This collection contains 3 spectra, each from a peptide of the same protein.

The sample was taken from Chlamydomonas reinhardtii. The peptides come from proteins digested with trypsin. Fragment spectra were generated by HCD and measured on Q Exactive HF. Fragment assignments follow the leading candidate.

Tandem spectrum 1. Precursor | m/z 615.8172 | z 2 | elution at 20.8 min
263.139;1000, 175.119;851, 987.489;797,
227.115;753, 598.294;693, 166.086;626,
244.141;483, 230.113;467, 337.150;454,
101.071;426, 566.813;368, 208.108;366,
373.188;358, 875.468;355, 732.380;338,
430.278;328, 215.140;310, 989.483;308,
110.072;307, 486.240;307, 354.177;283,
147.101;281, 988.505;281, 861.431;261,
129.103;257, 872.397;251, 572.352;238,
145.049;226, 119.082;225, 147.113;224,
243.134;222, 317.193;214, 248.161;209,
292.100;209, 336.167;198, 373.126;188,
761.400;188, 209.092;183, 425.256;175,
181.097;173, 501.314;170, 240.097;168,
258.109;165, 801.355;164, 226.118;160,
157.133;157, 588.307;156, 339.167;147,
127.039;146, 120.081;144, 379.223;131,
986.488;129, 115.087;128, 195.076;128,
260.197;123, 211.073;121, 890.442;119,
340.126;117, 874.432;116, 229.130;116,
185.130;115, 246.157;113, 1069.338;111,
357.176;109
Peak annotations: y1 (175.119); y2 (246.157); y4 (430.278); y7 (761.400); y8 (890.442); y9 (987.489); b2 (244.141); b7 (801.355); b8 (872.397); y2-NH3 (229.130); b2-NH3 (227.115)
Sequence: SRPEMAEALAR
Reliability: 99%
Runners-up: n/a
Probable second peptide in the scan: LEQEC[+57.0215]AAIAAR, 2+, precursor 616.31. Ions: b2 (243.134); y3 (317.193); y5 (501.314); y6 (572.352); y7 (732.380); y8 (861.431); y9 (989.483)

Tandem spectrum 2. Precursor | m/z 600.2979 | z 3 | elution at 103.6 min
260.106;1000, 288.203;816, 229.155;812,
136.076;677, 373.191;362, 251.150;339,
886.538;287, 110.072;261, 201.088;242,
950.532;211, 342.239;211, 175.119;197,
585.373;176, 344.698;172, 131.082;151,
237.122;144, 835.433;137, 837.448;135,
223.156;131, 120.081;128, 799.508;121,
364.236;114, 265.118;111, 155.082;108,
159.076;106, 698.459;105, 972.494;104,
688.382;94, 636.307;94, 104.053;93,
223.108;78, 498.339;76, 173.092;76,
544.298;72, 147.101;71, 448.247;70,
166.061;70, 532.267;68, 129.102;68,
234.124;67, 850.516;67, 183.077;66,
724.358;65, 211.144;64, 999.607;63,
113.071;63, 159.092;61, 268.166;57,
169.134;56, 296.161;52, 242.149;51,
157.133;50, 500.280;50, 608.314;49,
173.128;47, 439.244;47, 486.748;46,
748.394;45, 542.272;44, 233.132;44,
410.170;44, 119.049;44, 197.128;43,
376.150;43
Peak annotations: y1 (175.119); y2 (288.203); y4 (500.280); y6 (748.394); y7 (835.433); y8 (972.494); y8^2+ (486.748); b2 (159.076); y9-NH3^2+ (542.272); a2 (131.082); Imm-H (110.072); Imm-F (120.081); Imm-Y (136.076)
Sequence: ASYTYLQHSTFPDIR
Reliability: 99%
Runners-up: n/a

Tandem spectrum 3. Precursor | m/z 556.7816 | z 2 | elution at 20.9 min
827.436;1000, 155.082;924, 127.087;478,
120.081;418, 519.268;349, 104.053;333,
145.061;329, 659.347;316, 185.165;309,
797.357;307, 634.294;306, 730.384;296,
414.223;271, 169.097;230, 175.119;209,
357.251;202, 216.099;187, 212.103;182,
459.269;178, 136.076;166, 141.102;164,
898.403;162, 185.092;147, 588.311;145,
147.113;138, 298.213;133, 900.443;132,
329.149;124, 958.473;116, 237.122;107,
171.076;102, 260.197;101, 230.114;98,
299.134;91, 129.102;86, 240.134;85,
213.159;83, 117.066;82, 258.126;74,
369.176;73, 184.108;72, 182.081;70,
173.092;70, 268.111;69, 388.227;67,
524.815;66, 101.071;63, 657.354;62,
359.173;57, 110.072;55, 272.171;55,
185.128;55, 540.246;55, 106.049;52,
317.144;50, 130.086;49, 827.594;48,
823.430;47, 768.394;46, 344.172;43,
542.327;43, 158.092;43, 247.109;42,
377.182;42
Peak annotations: y1 (175.119); y4 (388.227); y5 (459.269); y6 (588.311); y7 (659.347); y8 (730.384); y9 (827.436); y9^2+ (414.223); y10 (958.473); b2 (155.082); y1-NH3 (158.092); y11-H2O^2+ (519.268); b3-H2O (268.111); a2 (127.087); a3 (258.126); internal-PA-CO (141.102); internal-PA (169.097); internal-PAA (240.134); internal-PAAE (369.176); Imm-M (104.053)
Sequence: GPMPAAEAAAAR
Reliability: 99%
Runners-up: n/a
Probable second peptide in the scan: SGATYDGTWR, 2+, precursor 557.25. Ions: b2 (145.061); b3 (216.099); b4 (317.144); y5 (634.294); y6 (797.357); y7 (898.403)

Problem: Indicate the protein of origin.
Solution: Uncharacterized protein (CHLRE_07g354850v5, A0A2K3DLM1).

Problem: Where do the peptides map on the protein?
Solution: ASYTYLQHSTFPDIR (125-139), GPMPAAEAAAAR (326-337), SRPEMAEALAR (1280-1290).

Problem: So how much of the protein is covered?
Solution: That is 38 of 1405 residues, so 3%.